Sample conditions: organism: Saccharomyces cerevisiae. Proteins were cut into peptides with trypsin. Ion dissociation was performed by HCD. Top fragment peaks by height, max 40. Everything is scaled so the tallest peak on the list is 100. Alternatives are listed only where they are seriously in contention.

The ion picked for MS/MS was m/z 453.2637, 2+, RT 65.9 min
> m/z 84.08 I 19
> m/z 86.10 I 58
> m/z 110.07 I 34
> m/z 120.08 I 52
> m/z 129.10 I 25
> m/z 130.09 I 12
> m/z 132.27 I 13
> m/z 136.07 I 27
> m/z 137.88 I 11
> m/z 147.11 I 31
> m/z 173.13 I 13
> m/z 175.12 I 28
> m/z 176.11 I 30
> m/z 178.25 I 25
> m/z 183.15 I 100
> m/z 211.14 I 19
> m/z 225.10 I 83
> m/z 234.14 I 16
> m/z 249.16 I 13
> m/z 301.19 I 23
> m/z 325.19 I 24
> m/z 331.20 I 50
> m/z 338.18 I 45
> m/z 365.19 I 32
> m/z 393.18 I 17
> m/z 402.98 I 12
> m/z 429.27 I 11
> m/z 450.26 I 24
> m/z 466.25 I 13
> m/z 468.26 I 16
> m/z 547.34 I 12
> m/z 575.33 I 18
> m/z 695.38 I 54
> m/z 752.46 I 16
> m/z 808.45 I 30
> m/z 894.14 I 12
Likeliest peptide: PINLHPSK
Probability correct: 99%
Chemical formula: C41H68N12O11; Monoisotopic mass: 904.5131 Da; Error: -0.2 ppm; Bond coverage: 7 of 7; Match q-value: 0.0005; Observed mass: 904.513 Da; Termini: one end was not made by the enzyme
Fragment ions: 147.11: y1+, 234.14: y2+, 331.20: y3+, 468.26: y4+, 695.38: y6+, 808.45: y7+, 211.14: b2+, 325.19: b3+, 575.33: b5+, 129.10: y1-H2O+, 130.09: y1-NH3+, 183.15: a2+, 365.19: internal NLH, 84.08: imm K-NH3, 86.10: imm L/I, 110.07: imm H